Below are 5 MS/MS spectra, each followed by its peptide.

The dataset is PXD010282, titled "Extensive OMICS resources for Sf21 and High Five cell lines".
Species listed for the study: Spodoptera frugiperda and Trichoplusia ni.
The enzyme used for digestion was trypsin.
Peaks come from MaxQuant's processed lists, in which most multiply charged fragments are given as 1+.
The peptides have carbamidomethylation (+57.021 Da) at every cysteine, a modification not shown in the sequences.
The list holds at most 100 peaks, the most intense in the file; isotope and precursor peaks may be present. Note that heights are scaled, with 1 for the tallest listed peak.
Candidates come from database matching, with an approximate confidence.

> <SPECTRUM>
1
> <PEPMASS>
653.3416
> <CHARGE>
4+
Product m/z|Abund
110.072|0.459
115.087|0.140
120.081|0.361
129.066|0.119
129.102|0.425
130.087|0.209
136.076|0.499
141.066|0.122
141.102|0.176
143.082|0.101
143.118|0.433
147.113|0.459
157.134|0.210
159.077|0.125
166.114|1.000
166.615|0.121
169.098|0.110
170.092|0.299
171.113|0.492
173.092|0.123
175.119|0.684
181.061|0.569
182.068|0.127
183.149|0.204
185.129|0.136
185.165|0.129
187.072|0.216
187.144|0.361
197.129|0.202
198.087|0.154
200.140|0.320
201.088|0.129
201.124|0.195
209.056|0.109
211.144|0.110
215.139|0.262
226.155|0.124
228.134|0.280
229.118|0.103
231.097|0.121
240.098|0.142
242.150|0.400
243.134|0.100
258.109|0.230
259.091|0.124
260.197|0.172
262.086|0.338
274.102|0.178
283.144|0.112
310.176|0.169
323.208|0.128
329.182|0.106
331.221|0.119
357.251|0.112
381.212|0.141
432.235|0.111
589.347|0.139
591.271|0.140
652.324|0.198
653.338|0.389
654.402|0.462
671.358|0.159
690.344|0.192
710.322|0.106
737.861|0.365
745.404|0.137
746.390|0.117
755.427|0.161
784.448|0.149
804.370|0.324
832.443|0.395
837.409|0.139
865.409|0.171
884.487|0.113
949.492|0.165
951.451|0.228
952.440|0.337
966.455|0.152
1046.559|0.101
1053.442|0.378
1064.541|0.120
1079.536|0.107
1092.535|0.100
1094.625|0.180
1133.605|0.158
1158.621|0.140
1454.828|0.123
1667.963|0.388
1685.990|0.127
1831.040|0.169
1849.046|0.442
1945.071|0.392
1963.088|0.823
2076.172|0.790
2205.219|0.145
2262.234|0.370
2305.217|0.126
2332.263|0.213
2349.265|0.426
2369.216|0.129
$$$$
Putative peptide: NM[+15.9949]SGELNYTIIRPAIVYGVGDRR
Probability: 90%
PTMs: oxidation on M2
Fragment ions: 136.076 Y immonium, 166.114 y2²⁺, 166.615 y2²⁺ iso1, 175.119 y1, 198.087 b2-CH4SO, 243.134 y4-H2O²⁺, 262.086 b2, 274.102 int. SGE, 331.221 y2, 653.338 parent⁴⁺, 1454.828 y13-NH3, 1667.963 y15-H2O, 1685.990 y15, 1831.040 y16-H2O, 1849.046 y16, 1945.071 y17-H2O, 1963.088 y17, 2076.172 y18, 2205.219 y19, 2262.234 y20, 2332.263 y21-NH3, 2349.265 y21

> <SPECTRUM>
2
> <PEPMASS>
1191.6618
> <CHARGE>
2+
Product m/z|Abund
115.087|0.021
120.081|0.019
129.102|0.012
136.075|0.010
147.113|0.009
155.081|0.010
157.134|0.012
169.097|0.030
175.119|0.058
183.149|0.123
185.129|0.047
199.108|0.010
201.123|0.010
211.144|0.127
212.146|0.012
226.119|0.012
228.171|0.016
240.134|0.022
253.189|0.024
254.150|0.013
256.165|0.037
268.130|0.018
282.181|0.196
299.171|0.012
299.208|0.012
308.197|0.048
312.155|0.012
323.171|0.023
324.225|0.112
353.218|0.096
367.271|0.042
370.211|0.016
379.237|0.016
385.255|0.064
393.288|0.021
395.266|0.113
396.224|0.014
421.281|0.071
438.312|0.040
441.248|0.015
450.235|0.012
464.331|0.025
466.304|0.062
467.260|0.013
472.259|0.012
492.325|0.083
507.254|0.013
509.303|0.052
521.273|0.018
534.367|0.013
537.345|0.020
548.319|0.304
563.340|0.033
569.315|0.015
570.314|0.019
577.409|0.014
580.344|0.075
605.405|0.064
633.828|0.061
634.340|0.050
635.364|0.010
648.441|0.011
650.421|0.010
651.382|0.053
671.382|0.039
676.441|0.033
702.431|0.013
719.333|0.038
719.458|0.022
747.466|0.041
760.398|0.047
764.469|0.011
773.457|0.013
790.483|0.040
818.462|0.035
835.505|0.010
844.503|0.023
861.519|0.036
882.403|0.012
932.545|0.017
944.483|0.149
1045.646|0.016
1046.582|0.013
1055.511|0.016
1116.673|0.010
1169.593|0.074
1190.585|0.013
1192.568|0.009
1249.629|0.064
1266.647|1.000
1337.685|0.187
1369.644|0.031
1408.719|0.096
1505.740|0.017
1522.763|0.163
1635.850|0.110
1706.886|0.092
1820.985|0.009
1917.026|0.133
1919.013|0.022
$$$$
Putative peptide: LAAPLPLALNAAPPQPSPDYPLR
Probability: 99%
PTMs: none
Fragment ions: 136.075 Y immonium, 157.134 a2, 169.097 int. AP, 175.119 y1, 183.149 int. PL-CO, 185.129 b2, 211.144 int. PL, 212.146 int. PL iso1, 226.119 int. PQ, 228.171 a3, 240.134 int. AAP, 256.165 b3, 282.181 int. APL, 299.171 int. ALN, 308.197 int. PLP, 323.171 int. PPQ, 324.225 int. LPL, 353.218 b4, 370.211 int. ALNA, 379.237 int. APLP, 385.255 y3, 395.266 int. LPLA, 421.281 int. PLPL, 466.304 b5, 507.254 int. PPQPS, 548.319 y4, 580.344 int. PLALNA, 605.405 int. PLPLAL, 633.828 y11²⁺, 648.441 a7, 676.441 b7, 760.398 y6, 944.483 y8, 1045.646 b11, 1055.511 y9-NH3, 1116.673 b12, 1169.593 y10, 1249.629 y11-NH3, 1266.647 y11, 1337.685 y12, 1408.719 y13, 1505.740 y14-NH3, 1522.763 y14, 1635.850 y15, 1706.886 y16, 1917.026 y18

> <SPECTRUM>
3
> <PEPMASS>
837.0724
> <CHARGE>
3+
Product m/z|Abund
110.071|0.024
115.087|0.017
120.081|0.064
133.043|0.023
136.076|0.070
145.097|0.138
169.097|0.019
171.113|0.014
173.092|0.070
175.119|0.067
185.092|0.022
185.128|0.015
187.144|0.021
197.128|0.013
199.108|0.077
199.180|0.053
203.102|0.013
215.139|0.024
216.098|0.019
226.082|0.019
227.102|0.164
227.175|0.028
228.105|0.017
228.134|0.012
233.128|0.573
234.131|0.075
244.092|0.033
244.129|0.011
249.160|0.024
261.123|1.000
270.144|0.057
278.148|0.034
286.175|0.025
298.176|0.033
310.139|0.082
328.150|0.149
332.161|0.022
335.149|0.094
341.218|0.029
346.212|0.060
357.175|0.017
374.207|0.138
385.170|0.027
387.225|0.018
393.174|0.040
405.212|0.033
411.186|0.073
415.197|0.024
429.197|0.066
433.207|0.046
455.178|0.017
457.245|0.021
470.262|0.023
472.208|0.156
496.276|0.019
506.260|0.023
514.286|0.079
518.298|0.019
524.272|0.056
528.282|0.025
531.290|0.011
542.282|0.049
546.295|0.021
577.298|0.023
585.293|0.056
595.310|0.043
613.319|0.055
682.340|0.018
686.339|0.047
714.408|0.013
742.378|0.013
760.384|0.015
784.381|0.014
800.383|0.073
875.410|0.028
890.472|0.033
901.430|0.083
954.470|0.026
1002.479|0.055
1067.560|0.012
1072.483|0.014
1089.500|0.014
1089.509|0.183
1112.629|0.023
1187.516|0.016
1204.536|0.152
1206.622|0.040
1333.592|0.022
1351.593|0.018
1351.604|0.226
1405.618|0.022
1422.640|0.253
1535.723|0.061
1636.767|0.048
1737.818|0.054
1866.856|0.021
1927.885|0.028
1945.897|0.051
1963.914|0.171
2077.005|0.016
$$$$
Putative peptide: TAPYIPETTLAFDSTTNTIHCR
Probability: 99%
PTMs: only the fixed ones
Fragment ions: 110.071 H immonium, 120.081 F immonium, 133.043 C(cam) immonium, 136.076 Y immonium, 145.097 a2, 173.092 b2, 175.119 y1, 270.144 b3, 286.175 int. TLA, 310.139 int. PET-H2O, 328.150 int. PET, 332.161 int. APY, 335.149 y2, 374.207 int. PYI, 387.225 int. TTLA, 405.212 a4, 415.197 b4-H2O, 429.197 int. PETT, 433.207 b4, 455.178 y3-NH3, 472.208 y3, 518.298 a5, 528.282 b5-H2O, 542.282 int. PETTL, 546.295 b5, 585.293 y4, 613.319 int. PETTLA, 686.339 y5, 800.383 y6, 901.430 y7, 1002.479 y8, 1072.483 y9-NH3, 1089.509 y9, 1187.516 y10-NH3, 1204.536 y10, 1333.592 y11-H2O, 1351.604 y11, 1405.618 y12-NH3, 1422.640 y12, 1535.723 y13, 1636.767 y14, 1737.818 y15, 1866.856 y16, 1945.897 y17-H2O, 1963.914 y17, 2077.005 y18

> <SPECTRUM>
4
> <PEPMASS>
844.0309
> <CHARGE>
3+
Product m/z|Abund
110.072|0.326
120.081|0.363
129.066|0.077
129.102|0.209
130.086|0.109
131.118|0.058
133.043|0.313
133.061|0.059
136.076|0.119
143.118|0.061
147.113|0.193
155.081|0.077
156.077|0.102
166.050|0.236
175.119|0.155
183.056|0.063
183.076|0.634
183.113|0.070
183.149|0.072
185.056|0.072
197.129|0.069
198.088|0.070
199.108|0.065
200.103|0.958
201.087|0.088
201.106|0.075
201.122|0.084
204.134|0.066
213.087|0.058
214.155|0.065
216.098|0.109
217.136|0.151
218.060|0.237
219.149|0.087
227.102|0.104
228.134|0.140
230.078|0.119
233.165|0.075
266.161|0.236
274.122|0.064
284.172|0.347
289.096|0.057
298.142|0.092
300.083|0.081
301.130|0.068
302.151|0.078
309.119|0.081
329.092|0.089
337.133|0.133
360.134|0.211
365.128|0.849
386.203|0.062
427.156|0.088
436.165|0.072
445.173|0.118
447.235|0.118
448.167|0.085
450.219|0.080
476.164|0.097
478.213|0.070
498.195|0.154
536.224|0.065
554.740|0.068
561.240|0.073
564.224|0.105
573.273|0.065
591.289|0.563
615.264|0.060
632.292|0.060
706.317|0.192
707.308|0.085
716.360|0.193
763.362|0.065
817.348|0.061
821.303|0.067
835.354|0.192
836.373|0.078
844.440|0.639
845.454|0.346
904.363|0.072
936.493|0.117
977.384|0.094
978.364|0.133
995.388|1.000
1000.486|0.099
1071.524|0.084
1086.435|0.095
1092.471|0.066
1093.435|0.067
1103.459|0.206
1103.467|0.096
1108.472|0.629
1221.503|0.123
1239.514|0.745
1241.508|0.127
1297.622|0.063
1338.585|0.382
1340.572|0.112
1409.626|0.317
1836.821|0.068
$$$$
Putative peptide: AQCGFINDNTAVMICEDGSYHK
Probability: 99%
PTMs: only the fixed ones
Fragment ions: 110.072 H immonium, 120.081 F immonium, 129.102 y1-H2O, 130.086 y1-NH3, 133.043 C(cam) immonium, 136.076 Y immonium, 147.113 y1, 183.076 b2-NH3, 198.088 int. NT-H2O, 200.103 b2, 201.106 b2 iso1, 216.098 int. NT, 218.060 int. CG, 228.134 int. IN, 230.078 int. ND, 266.161 y2-H2O, 274.122 int. IC, 284.172 y2, 289.096 int. QC, 301.130 int. YH, 302.151 int. AVM, 360.134 b3, 365.128 int. CGF, 386.203 int. NTAV, 447.235 y3, 478.213 int. CGFI, 498.195 y8²⁺, 554.740 y9²⁺, 564.224 b5, 573.273 y5-H2O, 591.289 y5, 706.317 y6, 817.348 y7-H2O, 835.354 y7, 977.384 y8-H2O, 978.364 y8-NH3, 995.388 y8, 1103.459 b10-H2O, 1108.472 y9, 1221.503 y10-H2O, 1239.514 y10, 1338.585 y11, 1409.626 y12

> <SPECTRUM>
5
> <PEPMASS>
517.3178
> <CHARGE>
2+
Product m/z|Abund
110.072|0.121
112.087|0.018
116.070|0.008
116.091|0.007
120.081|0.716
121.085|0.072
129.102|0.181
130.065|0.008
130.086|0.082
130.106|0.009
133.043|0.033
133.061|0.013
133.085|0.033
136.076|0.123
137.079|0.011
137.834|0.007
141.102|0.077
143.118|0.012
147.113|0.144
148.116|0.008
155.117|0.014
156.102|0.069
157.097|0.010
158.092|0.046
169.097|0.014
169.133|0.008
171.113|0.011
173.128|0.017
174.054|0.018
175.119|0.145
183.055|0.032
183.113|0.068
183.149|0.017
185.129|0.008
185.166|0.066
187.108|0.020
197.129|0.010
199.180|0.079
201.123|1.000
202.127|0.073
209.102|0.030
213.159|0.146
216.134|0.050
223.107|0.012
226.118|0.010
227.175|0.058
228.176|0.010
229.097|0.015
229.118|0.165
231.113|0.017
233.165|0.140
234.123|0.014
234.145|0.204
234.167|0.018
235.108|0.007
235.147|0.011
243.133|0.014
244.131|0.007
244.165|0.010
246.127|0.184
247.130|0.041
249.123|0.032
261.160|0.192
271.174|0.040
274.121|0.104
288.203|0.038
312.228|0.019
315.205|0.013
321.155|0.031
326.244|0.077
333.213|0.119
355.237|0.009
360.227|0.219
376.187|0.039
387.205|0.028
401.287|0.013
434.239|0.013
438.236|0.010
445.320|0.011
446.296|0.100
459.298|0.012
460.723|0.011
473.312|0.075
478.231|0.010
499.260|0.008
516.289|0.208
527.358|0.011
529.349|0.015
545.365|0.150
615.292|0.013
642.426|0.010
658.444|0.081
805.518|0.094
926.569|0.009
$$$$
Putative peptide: DIFLVLVSK
Probability: 99%
PTMs: none
Fragment ions: 120.081 F immonium, 121.085 F immonium iso1, 129.102 y1-H2O, 130.086 y1-NH3, 130.106 y1-H2O iso1, 147.113 y1, 148.116 y1 iso1, 169.097 int. VS-H2O, 185.166 int. LV-CO, 187.108 int. VS, 201.123 a2, 202.127 a2 iso1, 213.159 int. LV, 216.134 y2-H2O, 229.118 b2, 233.165 int. IF-CO, 234.145 y2, 234.167 int. IF-CO iso1, 235.147 y2 iso1, 261.160 int. IF, 312.228 int. VLV, 315.205 y3-H2O, 326.244 int. LVL, 333.213 y3, 360.227 int. FLV, 376.187 b3, 446.296 y4, 473.312 int. IFLV, 527.358 y5-H2O, 545.365 y5, 658.444 y6, 805.518 y7